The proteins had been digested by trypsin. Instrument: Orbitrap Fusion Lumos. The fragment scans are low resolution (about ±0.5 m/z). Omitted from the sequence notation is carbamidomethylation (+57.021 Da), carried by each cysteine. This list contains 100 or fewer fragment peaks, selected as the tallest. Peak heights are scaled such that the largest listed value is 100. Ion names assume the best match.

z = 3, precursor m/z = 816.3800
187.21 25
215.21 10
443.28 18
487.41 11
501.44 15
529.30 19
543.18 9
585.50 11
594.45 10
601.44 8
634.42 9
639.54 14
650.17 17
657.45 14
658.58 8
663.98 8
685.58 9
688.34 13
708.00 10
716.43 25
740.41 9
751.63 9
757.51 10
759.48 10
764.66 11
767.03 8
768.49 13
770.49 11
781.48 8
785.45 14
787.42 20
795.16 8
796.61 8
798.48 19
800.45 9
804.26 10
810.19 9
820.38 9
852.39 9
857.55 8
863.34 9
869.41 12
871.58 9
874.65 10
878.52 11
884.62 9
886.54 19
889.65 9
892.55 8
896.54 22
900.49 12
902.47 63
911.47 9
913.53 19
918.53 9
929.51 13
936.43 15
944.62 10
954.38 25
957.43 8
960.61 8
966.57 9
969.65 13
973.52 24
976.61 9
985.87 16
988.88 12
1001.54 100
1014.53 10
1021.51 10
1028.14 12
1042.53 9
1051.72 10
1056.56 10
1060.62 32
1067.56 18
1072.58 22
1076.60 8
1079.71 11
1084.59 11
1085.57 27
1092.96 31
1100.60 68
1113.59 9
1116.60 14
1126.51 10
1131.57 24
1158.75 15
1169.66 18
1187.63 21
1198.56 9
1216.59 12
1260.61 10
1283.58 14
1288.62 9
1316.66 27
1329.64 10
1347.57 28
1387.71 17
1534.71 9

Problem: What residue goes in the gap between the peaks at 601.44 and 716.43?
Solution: Between the peaks lies a gap of 114.99, matching aspartate (D), for which the residue mass is 115.03.

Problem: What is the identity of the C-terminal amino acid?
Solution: L/I, that is, leucine or isoleucine.

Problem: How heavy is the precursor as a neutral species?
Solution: 2446.118 Da, calculated as (m/z − 1.00728) × 3.

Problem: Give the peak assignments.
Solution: 187.21 = a2+; 215.21 = b2+; 501.44 = b9++; 529.30 = y4+; 585.50 = b11-H2O++; 594.45 = b11++; 601.44 = b5+; 657.45 = y5+; 716.43 = b6+; 785.45 = y6+; 902.47 = b8+; 913.53 = y7+; 973.52 = a9+; 1001.54 = b9+; 1042.53 = y8-H2O+; 1060.62 = y8+; 1092.96 = b19++; 1100.60 = b10+; 1131.57 = y9+; 1158.75 = b20++; 1169.66 = b11-H2O+; 1187.63 = b11+; 1260.61 = y10+; 1316.66 = b12+; 1347.57 = y11+; 1387.71 = b13+; 1534.71 = b14+

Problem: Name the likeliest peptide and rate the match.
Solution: TIETRDGEVVSEAM[+15.9949]QQQHEML (very high)

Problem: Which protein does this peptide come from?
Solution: Desmin (DES, A0A6J0THG0), residues 442 to 462.

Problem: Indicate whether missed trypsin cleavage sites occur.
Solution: Yes, 1; the enzyme did not cut after R5.

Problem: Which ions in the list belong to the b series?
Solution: b2, b5, b6, b8, b9, b10, b11, b12, b13, b14, b19 and b20.

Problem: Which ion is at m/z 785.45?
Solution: Ion y6+ is the peak at m/z 785.45: the last 6 residues (QQHEML), charge 1+.